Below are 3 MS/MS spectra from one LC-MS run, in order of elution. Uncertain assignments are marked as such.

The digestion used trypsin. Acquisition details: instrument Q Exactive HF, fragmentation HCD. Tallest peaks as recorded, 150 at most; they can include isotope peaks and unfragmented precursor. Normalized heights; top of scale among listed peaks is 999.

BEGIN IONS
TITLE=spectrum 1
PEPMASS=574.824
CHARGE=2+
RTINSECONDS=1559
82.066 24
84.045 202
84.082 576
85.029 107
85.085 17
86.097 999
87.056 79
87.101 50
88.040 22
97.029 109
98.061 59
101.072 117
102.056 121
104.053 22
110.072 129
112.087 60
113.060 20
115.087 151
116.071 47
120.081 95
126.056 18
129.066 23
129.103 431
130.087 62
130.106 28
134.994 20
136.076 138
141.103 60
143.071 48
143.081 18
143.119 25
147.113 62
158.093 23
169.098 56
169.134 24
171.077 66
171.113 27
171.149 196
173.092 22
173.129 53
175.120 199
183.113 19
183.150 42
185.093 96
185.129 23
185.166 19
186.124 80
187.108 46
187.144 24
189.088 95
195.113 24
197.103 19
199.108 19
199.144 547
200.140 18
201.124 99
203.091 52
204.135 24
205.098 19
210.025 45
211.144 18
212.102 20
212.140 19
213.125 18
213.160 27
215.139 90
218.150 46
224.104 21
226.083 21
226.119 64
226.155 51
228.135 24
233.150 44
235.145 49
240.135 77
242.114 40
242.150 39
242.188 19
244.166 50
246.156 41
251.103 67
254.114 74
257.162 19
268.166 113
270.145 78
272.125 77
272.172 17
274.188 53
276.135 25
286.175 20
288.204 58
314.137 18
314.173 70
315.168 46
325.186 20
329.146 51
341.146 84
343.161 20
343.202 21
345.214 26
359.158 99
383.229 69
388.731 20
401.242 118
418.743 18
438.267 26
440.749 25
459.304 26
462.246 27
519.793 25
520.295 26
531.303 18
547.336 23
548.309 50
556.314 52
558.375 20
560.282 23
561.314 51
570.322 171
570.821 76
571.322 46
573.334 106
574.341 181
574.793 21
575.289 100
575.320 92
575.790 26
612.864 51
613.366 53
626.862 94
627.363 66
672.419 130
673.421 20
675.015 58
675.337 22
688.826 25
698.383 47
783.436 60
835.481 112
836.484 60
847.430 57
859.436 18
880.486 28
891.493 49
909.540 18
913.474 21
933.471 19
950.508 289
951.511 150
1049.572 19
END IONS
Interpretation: VVDYNVK(+57.02)VR, probability 90%
Assignments: {"175.120": "y1", "274.188": "y2", "459.304": "y3", "558.375": "y4", "672.419": "y5", "835.481": "y6", "950.508": "y7", "1049.572": "y8", "199.144": "b2", "314.173": "b3", "158.093": "y1-17", "257.162": "y2-17", "171.149": "a2", "286.175": "a3", "87.056": "Imm-N", "88.040": "Imm-D", "112.087": "Imm-R-17", "136.076": "Imm-Y", "673.421": "y5 iso1", "836.484": "y6 iso1", "951.511": "y7 iso1"}

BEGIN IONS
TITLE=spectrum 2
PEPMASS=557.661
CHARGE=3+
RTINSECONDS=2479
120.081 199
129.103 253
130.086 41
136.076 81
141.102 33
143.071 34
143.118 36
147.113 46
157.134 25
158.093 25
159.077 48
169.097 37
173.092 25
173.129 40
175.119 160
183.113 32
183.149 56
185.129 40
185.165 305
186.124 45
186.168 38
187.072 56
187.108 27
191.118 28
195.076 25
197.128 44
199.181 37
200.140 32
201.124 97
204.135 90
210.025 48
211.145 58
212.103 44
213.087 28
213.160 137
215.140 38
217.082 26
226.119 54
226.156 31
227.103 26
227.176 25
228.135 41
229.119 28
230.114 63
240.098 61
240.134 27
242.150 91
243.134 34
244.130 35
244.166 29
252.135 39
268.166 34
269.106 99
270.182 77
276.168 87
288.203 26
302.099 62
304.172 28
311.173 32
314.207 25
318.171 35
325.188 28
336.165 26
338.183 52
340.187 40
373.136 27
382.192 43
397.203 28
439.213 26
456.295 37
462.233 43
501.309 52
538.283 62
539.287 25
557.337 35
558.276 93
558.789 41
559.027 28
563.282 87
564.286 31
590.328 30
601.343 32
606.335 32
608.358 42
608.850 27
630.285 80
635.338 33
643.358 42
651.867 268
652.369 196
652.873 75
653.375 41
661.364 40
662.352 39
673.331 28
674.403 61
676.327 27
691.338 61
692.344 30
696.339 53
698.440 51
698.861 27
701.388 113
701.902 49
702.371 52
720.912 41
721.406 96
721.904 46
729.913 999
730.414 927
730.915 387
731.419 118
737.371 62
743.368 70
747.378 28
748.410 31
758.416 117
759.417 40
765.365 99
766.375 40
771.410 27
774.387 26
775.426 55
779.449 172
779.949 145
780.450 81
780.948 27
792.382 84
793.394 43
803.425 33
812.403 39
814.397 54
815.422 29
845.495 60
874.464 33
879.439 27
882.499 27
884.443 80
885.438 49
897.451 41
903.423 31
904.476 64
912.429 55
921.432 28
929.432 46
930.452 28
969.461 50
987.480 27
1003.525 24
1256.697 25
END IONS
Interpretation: LVGVSVDRFGK(+57.02)PALR, probability 70%
Assignments: {"175.119": "y1", "288.203": "y2", "456.295": "y4", "698.440": "y6", "845.495": "y7", "501.309": "y8^2+", "608.358": "y10^2+", "651.867": "y11^2+", "729.913": "y13^2+", "779.449": "y14^2+", "213.160": "b2", "270.182": "b3", "158.093": "y1-17", "643.358": "y11-17^2+", "720.912": "y13-18^2+", "721.406": "y13-17^2+", "185.165": "a2", "226.119": "internal-GVS-18", "244.130": "internal-GVS", "120.081": "Imm-F", "186.168": "a2 iso1", "652.369": "y11^2+ iso1", "652.873": "y11^2+ iso2", "653.375": "y11^2+ iso3", "721.904": "y13-17^2+ iso1", "730.414": "y13^2+ iso1", "730.915": "y13^2+ iso2", "731.419": "y13^2+ iso3", "779.949": "y14^2+ iso1", "780.450": "y14^2+ iso2", "780.948": "y14^2+ iso3"}

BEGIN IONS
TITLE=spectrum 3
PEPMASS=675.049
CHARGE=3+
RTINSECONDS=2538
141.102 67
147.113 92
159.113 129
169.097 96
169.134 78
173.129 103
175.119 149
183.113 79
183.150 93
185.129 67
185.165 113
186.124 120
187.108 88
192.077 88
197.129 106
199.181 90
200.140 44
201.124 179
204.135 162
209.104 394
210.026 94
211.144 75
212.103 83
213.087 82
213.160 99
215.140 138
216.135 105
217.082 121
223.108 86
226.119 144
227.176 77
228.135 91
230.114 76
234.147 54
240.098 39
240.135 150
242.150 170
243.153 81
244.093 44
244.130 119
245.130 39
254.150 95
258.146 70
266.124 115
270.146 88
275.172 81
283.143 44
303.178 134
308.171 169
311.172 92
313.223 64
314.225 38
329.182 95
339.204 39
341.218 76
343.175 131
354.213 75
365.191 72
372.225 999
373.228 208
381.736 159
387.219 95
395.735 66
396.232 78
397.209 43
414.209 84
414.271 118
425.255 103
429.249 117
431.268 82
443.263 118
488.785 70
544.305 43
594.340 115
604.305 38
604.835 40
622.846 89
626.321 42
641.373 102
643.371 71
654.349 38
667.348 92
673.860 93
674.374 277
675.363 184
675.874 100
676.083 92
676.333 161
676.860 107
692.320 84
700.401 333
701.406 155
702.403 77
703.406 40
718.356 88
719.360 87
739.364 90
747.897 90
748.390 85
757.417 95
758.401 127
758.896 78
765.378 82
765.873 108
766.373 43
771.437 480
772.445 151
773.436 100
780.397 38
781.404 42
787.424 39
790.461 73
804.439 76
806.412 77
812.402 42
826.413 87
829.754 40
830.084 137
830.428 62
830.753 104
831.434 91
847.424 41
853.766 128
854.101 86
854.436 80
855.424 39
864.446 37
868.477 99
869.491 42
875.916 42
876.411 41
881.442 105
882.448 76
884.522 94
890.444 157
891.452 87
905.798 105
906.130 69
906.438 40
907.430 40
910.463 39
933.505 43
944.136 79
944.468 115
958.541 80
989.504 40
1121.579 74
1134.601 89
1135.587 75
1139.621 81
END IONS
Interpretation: AHVTK(+57.02)PVVSYIAGVTAPAGK, probability 70%
Assignments: {"147.113": "y1", "204.135": "y2", "275.172": "y3", "372.225": "y4", "443.263": "y5", "544.305": "y6", "643.371": "y7", "700.401": "y8", "771.437": "y9", "884.522": "y10", "209.104": "b2", "308.171": "b3", "594.340": "b5", "790.461": "b7", "395.735": "b7^2+", "488.785": "b9^2+", "1139.621": "b10", "186.124": "y2-18", "187.108": "y2-17", "258.146": "y3-17", "354.213": "y4-18", "773.436": "b7-17", "387.219": "b7-17^2+", "958.541": "b9-18", "226.119": "internal-PAG", "228.135": "internal-AGV", "240.135": "internal-APA", "242.150": "internal-IAG", "270.146": "internal-TAP", "329.182": "internal-AGVT", "341.218": "internal-IAGV", "373.228": "y4 iso1", "701.406": "y8 iso1", "702.403": "y8 iso2", "703.406": "y8 iso3", "772.445": "y9 iso1"}